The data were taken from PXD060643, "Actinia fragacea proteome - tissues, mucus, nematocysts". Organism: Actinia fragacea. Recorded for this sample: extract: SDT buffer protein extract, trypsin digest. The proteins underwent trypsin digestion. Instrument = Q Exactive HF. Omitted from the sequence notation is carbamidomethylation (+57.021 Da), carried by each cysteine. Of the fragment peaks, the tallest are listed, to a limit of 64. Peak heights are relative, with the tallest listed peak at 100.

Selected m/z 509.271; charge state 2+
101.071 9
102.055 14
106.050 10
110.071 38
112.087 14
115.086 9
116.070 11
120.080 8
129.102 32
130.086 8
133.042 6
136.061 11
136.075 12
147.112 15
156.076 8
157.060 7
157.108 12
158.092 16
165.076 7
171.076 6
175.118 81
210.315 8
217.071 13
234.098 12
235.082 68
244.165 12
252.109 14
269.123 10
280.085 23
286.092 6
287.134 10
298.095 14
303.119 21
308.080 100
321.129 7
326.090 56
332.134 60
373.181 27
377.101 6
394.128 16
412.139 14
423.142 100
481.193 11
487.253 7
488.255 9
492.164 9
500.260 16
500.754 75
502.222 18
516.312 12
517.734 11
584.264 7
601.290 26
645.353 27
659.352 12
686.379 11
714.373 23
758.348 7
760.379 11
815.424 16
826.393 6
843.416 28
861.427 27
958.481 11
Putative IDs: {"RTDEVIER": "99%"}
Molecular formula: C41H72N14O16
Intensity explained: 37%
Source protein: Thimet oligopeptidase-like (LOC116297513, A0A6P8HZ08)
Precursor neutral mass: 1016.527 Da
Residues whose order the peaks leave open: none
Matched peaks:
175.118  y1
516.312  y4
645.353  y5
760.379  y6
861.427  y7
373.181  b3
502.222  b4
601.290  b5
714.373  b6
843.416  b7
157.108  y1-H2O
158.092  y1-NH3
287.134  y2-NH3
584.264  b5-NH3
826.393  b7-NH3
686.379  a6
815.424  a7
500.260  p-H2O^2
500.754  p-NH3^2
102.055  imm. E
112.087  imm. R-NH3